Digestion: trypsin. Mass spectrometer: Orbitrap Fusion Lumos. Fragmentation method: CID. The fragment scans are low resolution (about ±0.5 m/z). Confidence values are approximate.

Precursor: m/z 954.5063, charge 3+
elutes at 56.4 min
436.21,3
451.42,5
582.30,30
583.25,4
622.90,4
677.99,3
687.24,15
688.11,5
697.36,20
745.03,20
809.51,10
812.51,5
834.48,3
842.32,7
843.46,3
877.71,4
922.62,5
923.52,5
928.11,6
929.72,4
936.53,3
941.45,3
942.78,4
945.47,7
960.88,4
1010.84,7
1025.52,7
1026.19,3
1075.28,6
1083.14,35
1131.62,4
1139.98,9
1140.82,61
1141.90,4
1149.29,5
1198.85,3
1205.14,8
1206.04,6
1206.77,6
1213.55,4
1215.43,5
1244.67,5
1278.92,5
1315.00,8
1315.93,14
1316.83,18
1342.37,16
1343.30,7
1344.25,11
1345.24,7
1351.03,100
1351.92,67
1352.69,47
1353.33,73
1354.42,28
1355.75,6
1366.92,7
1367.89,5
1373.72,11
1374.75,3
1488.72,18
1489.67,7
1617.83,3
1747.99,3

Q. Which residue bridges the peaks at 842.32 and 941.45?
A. The gap is 99.13, which matches valine (V), residue mass 99.07.

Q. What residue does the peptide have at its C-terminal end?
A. Lysine, i.e. K.

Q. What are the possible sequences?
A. [+304.2071]-MQC[+45.9877]EVK[+304.2071]DEK[+304.2071]DDMK[+304.2071]
Estimated confidence: high

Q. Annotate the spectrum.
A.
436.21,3 [b1]
451.42,5 [y1]
582.30,30 [y2]
583.25,4 [y2 isotope]
622.90,4 [y5^2+]
677.99,3 [unassigned]
687.24,15 [b6^2+ or y6^2+]
688.11,5 [unassigned]
697.36,20 [y3]
745.03,20 [y7^2+ or b7^2+]
809.51,10 [b8^2+]
812.51,5 [y4]
834.48,3 [unassigned]
842.32,7 [b4]
843.46,3 [b4 isotope]
877.71,4 [unassigned]
922.62,5 [unassigned]
923.52,5 [unassigned]
928.11,6 [unassigned]
929.72,4 [unassigned]
936.53,3 [unassigned]
941.45,3 [b5]
942.78,4 [unassigned]
945.47,7 [unassigned]
960.88,4 [unassigned]
1010.84,7 [y9^2+]
1025.52,7 [b9^2+]
1026.19,3 [unassigned]
1075.28,6 [y10^2+]
1083.14,35 [b10^2+]
1131.62,4 [b11-H2O^2+]
1139.98,9 [unassigned]
1140.82,61 [b11^2+]
1141.90,4 [unassigned]
1149.29,5 [unassigned]
1198.85,3 [unassigned]
1205.14,8 [unassigned]
1206.04,6 [unassigned]
1206.77,6 [unassigned]
1213.55,4 [y12^2+]
1215.43,5 [unassigned]
1244.67,5 [y5]
1278.92,5 [unassigned]
1315.00,8 [unassigned]
1315.93,14 [unassigned]
1316.83,18 [unassigned]
1342.37,16 [unassigned]
1343.30,7 [unassigned]
1344.25,11 [unassigned]
1345.24,7 [unassigned]
1351.03,100 [unassigned]
1351.92,67 [unassigned]
1352.69,47 [unassigned]
1353.33,73 [unassigned]
1354.42,28 [unassigned]
1355.75,6 [unassigned]
1366.92,7 [unassigned]
1367.89,5 [unassigned]
1373.72,11 [y6 or b6]
1374.75,3 [unassigned]
1488.72,18 [y7 or b7]
1489.67,7 [unassigned]
1617.83,3 [b8]
1747.99,3 [unassigned]